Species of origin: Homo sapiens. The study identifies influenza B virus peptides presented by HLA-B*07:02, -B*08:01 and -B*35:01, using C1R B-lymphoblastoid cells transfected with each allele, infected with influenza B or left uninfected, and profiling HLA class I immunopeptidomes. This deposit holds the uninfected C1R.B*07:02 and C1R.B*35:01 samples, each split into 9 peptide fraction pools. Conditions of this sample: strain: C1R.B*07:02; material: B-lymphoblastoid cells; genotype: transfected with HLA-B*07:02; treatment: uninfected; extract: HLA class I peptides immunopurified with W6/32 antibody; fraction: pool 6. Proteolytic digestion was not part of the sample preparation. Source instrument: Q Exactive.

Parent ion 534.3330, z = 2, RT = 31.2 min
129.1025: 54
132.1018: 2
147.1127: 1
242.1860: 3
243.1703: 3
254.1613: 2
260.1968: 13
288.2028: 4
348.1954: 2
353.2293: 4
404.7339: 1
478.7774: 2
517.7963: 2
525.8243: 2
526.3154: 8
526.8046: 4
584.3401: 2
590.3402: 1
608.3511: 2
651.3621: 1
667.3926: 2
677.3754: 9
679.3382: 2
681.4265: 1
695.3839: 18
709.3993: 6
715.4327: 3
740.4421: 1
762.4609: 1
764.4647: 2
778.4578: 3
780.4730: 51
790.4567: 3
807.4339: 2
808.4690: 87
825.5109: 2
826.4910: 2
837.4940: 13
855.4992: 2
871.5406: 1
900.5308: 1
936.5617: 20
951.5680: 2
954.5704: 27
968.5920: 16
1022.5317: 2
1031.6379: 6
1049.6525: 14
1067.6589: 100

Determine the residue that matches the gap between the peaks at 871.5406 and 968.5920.
Difference 97.0514, in line with proline (P) (residue mass 97.0528).

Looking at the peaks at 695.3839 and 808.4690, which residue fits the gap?
Peak-to-peak difference 113.0851; matches leucine or isoleucine (L/I), residue mass 113.0841.

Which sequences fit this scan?
  VPRPGTSLKL 0.99

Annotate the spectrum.
* 132.1018 = y1+
* 260.1968 = y2+
* 715.4327 = y7+
* 871.5406 = y8+
* 968.5920 = y9+
* 353.2293 = b3+
* 608.3511 = b6+
* 695.3839 = b7+
* 348.1954 = b7++
* 808.4690 = b8+
* 404.7339 = b8++
* 936.5617 = b9+
* 242.1860 = y2-H2O+
* 243.1703 = y2-NH3+
* 951.5680 = y9-NH3+
* 590.3402 = b6-H2O+
* 677.3754 = b7-H2O+
* 790.4567 = b8-H2O+
* 667.3926 = a7+
* 780.4730 = a8+
* 525.8243 = precursor-NH3++
* 1067.6589 = precursor+
* 584.3401 = int PGTSLK

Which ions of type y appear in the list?
y1, y2, y7, y8 and y9.